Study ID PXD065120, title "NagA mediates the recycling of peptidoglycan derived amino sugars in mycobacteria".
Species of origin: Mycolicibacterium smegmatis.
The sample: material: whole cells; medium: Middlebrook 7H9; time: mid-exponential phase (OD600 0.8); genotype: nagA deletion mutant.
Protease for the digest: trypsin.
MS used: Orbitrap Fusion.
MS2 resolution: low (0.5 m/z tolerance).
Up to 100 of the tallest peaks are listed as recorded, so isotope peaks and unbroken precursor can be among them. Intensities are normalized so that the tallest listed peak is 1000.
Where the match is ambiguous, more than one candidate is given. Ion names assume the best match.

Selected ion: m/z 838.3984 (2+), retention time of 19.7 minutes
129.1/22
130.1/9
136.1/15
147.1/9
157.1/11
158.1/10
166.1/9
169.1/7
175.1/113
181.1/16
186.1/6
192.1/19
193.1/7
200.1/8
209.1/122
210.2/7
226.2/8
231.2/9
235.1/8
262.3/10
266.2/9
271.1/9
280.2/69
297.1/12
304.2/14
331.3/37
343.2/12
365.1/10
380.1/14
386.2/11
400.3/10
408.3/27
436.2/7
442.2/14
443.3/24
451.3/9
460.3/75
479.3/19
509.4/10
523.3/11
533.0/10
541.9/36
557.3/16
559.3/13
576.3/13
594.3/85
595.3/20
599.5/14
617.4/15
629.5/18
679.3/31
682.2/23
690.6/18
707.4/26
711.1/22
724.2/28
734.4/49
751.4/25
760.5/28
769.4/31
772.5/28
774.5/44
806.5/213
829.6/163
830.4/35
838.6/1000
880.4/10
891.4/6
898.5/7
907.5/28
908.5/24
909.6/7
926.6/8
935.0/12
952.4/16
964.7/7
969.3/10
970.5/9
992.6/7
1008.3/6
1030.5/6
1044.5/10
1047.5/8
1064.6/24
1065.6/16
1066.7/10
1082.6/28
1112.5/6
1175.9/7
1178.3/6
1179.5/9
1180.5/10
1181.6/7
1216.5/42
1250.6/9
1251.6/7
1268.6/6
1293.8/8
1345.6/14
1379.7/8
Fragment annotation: y1 175.1; y2 331.3; y3 460.3; y6 769.4; y7 898.5; y9 1082.6; y9(2+) 541.9; y11 1268.6; y13(2+) 734.4; b2 209.1; b3 280.2; b4 408.3; b5 479.3; b6 594.3; b7 707.4; b9 907.5; b10 1044.5; b12 1216.5; b13 1345.6; y1-H2O 157.1; y3-H2O 442.2; y3-NH3 443.3; y4-H2O 557.3; y7-H2O 880.4; y8-NH3 952.4; y9-H2O 1064.6; y10-H2O 1179.5; y10-NH3 1180.5; y11-H2O 1250.6; y12-NH3 1379.7; b2-NH3 192.1; b3-H2O 262.3; b6-H2O 576.3; b8-H2O 760.5; a2 181.1; a4 380.1; a5 451.3; a7 679.3; prec-H2O(2+) 829.6; b6 iso1 595.3; y9-H2O iso1 1065.6; y10-NH3 iso1 1181.6
Candidate peptides:
#1 AHAQADLAEHGDERR (very strong, 99%)
Formula: C67H106N26O25
Calculated mass: 1674.7822 Da
Share of listed intensity explained: 41%
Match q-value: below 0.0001
Organism: Mycolicibacterium smegmatis
Residues whose order the peaks leave open: A1-H2, G11-D12